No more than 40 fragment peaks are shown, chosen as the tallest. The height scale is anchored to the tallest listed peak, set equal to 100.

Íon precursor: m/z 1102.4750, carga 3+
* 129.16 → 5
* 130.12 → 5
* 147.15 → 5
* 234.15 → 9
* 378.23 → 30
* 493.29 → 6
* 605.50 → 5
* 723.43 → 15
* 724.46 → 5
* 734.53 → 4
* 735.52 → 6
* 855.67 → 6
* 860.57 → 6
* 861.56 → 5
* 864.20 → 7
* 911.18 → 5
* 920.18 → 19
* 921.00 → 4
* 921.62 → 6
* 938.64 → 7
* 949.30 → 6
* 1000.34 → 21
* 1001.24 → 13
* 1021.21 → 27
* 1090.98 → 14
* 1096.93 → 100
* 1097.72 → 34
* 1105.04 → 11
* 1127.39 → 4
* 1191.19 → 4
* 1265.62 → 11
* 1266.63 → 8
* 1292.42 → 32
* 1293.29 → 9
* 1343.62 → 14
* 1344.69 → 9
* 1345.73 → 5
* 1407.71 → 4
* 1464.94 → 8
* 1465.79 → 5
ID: RSTGVSFWTQDSDENEQERQSDTEDGSSK
Reliability: 99%
Modifications: none | Explained intensity: 60% | Backbone bonds with an ion: 11 of 28 | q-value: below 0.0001 | Residues whose order the peaks leave open: R1-F7, T9-D11, S12-D13, E14-E18, R19-Q20, S21-D22, T23-E24, G26-S27
Ion assignments:
m/z 1096.93: precursor-H2O+++
m/z 1292.42: b(22)++
m/z 378.23: y(4)
m/z 1021.21: y(18)++
m/z 920.18: y(16)++
m/z 723.43: y(7)
m/z 1265.62: b(11)
m/z 234.15: y(2)
m/z 1464.94: b(25)++
m/z 1266.63: b(11) isotope
m/z 493.29: y(5)
m/z 735.52: b(7)
m/z 921.62: b(8)
m/z 605.50: y(11)++
m/z 724.46: y(7) isotope
m/z 147.15: y(1)
m/z 1191.19: b(20)++
m/z 734.53: b(13)++

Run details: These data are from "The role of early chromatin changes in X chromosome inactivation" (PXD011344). The sample under study is from Mus musculus. Experimental condition: strain: TX1072 female embryonic stem cell line or derived clone; material: embryonic stem cell nuclear extract; extract: anti-FLAG immunoprecipitation, on-bead digest. Digestion protease: trypsin. Instrument and fragmentation method: Orbitrap Fusion, HCD. Fragment tolerance: 0.5 m/z.